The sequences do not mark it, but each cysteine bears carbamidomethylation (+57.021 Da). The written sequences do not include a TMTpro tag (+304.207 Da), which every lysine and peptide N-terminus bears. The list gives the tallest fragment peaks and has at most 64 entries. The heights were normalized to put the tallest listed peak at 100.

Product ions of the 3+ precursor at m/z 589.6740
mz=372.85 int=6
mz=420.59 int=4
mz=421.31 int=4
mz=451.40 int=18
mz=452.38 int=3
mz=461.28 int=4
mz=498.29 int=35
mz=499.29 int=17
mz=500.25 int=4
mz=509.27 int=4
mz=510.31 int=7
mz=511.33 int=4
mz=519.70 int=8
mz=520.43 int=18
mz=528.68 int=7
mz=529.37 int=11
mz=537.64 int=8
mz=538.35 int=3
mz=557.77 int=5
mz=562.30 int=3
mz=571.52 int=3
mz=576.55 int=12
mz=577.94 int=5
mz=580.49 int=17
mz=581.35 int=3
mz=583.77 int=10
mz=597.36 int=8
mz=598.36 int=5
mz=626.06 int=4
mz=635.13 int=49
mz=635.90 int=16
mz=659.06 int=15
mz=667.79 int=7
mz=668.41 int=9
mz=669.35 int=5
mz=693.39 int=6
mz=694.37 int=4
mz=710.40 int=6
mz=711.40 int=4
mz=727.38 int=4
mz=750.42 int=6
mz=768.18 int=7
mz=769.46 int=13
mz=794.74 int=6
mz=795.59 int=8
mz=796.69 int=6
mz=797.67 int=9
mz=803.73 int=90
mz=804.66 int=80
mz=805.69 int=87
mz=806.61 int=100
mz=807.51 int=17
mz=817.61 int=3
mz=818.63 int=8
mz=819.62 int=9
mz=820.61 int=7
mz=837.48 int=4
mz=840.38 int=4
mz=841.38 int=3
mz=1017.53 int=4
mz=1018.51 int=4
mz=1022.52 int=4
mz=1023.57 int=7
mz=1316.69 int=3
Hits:
- RPGEWSGLEK (confidence 99%)
Chemical formula: C67[13C]14H129N17[15N]4O22; Calculated monoisotopic mass: 1765.9972 Da; Error: +1.7 ppm; Share of listed intensity explained: 16%; Protein's organism: Rattus norvegicus; Observed mass: 1766.000 Da
Fragment ions:
372.85 b4++
451.40 y1
452.38 y1 isotope
461.28 b1
509.27 b6++
537.64 b7++
562.30 y2-H2O
580.49 y2
581.35 y2 isotope
583.77 p-H2O+++
597.36 b3-H2O
659.06 b9++
693.39 y3
694.37 y3 isotope
727.38 b4-NH3
750.42 y4
837.48 y5
1017.53 b6
1023.57 y6
1316.69 b9

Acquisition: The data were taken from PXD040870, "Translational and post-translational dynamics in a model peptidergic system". The sample was prepared from Rattus norvegicus. Recorded for this sample: strain: Sprague Dawley; material: supraoptic nucleus (neuronal cell bodies); group: treatments mixed within TMT plex: control and 48 h water deprivation; fraction: 12. Proteins were cut into peptides with trypsin. The instrument in this experiment was Orbitrap Fusion Lumos; ions were fragmented by CID. MS2 resolution: low (0.5 m/z tolerance).